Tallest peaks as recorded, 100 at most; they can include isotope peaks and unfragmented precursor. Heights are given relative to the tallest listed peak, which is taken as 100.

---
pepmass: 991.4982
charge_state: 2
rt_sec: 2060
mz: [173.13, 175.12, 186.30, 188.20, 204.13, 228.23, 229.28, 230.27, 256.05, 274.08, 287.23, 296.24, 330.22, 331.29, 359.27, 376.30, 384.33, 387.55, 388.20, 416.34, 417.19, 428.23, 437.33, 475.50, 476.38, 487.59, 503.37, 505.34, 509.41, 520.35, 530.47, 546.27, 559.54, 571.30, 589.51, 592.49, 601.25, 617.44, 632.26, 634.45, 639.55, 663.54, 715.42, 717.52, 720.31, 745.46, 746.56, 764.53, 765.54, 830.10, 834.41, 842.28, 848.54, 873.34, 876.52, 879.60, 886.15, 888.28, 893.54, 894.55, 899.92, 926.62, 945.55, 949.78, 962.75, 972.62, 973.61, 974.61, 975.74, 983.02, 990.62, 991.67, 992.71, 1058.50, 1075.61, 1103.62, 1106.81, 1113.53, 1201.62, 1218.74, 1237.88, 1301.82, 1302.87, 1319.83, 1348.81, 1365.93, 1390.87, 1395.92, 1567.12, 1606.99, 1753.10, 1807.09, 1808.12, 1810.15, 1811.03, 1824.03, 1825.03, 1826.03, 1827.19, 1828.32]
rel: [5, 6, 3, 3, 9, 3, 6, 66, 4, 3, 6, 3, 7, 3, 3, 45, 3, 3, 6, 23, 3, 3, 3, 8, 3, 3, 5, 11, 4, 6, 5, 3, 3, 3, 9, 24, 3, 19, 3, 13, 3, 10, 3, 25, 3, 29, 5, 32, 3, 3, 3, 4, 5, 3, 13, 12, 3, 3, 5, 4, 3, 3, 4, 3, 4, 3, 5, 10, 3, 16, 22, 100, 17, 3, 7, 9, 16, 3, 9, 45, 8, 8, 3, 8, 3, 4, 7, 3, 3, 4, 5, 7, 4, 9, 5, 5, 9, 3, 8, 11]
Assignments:
ion	m/z
y1 +K(+229.16)	376.30
y2 +E	505.34
y3 +S	592.49
y4 +A	663.54
y5 +T	764.53
y6 +D	879.60
y8 +NL	1106.81
y9 +M	1237.88
y10 +Q	1365.93
b1 +(+229.16)-G	287.23
b2 +E	416.34
b3 +S	503.37
b4 +N	617.44
b5 +Q	745.46
b6 +M	876.52
b8 +NL	1103.62
b9 +D	1218.74
b10 +T	1319.83
b11 +A	1390.87
b13 +SE	1606.99
y7-H2O	974.61
y10-NH3	1348.81
b7-H2O	972.62
b7-NH3	973.61
b9-NH3	1201.62
b10-H2O	1301.82
a3	475.50
a4	589.51
a5	717.52
b2 13C	417.19
y5 13C	765.54
b10-H2O 13C	1302.87
Best match: (+229.16)-GESNQMNLDTASEK(+229.16) [0.99]
Calculated monoisotopic mass: 1980.9828 Da
Precursor error: -0.5 ppm
Share of listed intensity explained: 46%
Backbone bonds with an ion: 12 of 13
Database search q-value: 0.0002

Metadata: Sample species: Homo sapiens. Digest: trypsin. The peptide ions were fragmented by HCD; the mass spectrometer was Orbitrap Fusion. Fragments were measured at unit resolution, so match them within 0.5 m/z.